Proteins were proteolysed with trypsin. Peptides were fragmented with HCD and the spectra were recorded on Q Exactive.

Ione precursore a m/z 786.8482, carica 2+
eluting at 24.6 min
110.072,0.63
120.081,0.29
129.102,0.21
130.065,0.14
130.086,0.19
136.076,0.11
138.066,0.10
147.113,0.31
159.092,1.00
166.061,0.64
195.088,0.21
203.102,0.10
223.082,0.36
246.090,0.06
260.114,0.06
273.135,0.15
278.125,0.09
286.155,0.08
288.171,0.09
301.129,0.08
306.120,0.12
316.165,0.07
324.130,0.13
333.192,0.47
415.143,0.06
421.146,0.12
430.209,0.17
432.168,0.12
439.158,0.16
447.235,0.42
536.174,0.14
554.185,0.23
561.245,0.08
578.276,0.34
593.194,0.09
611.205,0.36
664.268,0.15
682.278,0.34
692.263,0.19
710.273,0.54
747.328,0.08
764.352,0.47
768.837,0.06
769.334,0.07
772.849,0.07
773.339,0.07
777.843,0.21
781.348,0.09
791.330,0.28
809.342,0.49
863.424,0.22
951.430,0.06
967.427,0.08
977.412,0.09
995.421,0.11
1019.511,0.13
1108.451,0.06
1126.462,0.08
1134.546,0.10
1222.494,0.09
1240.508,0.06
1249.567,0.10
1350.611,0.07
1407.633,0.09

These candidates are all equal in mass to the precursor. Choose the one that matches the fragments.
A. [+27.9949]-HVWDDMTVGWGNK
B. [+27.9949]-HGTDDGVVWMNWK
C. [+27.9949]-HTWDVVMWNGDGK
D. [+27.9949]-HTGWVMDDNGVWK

Which one? B, [+27.9949]-HGTDDGVVWMNWK.

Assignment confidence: 90%
Matched peaks:
- imm W, 159.092
- b1, 166.061
- imm H, 110.072
- b7, 710.273
- b8, 809.342
- y2, 333.192
- y5, 764.352
- y3, 447.235
- b6, 611.205
- b2, 223.082
- y4, 578.276
- a7, 682.278
- y1, 147.113
- b8-H2O, 791.330
- b5, 554.185
- y6, 863.424
- y1-H2O, 129.102
- a2, 195.088
- precursor-H2O^2, 777.843
- y1-NH3, 130.086
- b7-H2O, 692.263
- y3-NH3, 430.209
- b4, 439.158
- internal-NW-CO, 273.135
- b5-H2O, 536.174
- y8, 1019.511
- b3, 324.130
- b3-H2O, 306.120
- internal-WMN, 432.168
- b4-H2O, 421.146
- b9, 995.421
- a1, 138.066
- y9, 1134.546
- y10, 1249.567
- a8, 781.348
- b9-H2O, 977.412
- b11-H2O, 1222.494
- y12, 1407.633
- b6-H2O, 593.194
- y5-NH3, 747.328
- internal-NW, 301.129
- internal-VW, 286.155
- y4-NH3, 561.245
- b10, 1126.462
- a9, 967.427
- y2-NH3, 316.165
- y11, 1350.611
- internal-MN, 246.090
- b10-H2O, 1108.451
- b11, 1240.508